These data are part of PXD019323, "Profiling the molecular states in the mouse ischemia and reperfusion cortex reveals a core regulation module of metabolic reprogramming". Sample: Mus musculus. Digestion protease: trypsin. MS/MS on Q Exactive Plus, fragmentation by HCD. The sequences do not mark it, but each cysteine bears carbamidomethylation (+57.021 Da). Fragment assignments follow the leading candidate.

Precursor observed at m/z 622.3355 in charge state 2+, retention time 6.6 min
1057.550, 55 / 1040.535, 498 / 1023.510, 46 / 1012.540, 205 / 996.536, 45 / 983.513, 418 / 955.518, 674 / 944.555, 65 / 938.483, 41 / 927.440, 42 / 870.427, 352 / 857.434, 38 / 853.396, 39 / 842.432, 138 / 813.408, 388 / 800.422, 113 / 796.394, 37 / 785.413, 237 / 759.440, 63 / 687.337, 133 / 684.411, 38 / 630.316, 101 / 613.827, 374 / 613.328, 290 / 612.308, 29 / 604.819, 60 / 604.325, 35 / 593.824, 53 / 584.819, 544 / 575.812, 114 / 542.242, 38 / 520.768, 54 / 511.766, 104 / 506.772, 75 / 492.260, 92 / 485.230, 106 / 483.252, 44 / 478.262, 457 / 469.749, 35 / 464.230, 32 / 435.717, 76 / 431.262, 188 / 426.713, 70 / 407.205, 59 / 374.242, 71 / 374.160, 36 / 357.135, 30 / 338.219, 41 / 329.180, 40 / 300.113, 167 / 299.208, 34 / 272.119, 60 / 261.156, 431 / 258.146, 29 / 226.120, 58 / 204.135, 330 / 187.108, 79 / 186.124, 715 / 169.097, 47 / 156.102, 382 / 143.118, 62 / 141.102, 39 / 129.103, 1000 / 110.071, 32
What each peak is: nothing assigned
Peptide call: no peptide assigned
Neutral mass: 1242.656 Da